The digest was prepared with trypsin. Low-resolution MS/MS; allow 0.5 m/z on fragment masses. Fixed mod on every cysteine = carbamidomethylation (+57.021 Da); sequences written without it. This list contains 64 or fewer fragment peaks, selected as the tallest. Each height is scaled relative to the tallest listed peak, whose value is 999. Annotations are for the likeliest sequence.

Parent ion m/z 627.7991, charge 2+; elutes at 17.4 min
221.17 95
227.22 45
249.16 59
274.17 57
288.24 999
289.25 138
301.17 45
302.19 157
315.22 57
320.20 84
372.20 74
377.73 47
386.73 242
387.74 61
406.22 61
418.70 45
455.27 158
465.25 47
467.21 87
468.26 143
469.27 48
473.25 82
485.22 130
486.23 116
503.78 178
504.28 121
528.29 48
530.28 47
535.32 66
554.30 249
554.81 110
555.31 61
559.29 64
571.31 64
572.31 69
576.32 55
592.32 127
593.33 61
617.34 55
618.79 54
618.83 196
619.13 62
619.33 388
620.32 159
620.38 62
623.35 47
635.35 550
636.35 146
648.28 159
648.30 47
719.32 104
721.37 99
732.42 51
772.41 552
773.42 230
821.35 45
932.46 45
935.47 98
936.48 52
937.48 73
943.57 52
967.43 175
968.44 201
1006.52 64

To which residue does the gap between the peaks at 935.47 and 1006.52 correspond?
The difference is 71.05, which corresponds to alanine (A), residue mass 71.04.

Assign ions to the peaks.
| m/z | ion |
|---|---|
| 221.17 | a2 |
| 249.16 | b2 |
| 288.24 | y2 |
| 302.19 | b3-H2O |
| 320.20 | b3 |
| 386.73 | y6(2+) |
| 455.27 | a4 |
| 465.25 | b4-H2O |
| 468.26 | y7(2+) |
| 503.78 | y8(2+) |
| 554.30 | y9(2+) |
| 592.32 | a5 |
| 617.34 | y5-H2O |
| 618.83 | precursor-H2O(2+) |
| 620.32 | b5 |
| 635.35 | y5 |
| 636.35 | y5 M+1 |
| 721.37 | b6 |
| 772.41 | y6 |
| 773.42 | y6 M+1 |
| 935.47 | y7 |
| 936.48 | y7 M+1 |
| 967.43 | b8 |
| 1006.52 | y8 |

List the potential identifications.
{"FTAYHTMDIR": "99%"}

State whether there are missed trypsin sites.
None.

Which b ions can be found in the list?
b2, b3, b5, b6 and b8.

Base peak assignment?
The ion observed at m/z 288.24 is y2. It represents the last 2 residues (IR), charge 1+.

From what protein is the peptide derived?
Medium-chain fatty acid ethyl ester synthase/esterase 2 (EHT1, P38295), residues 217 to 226.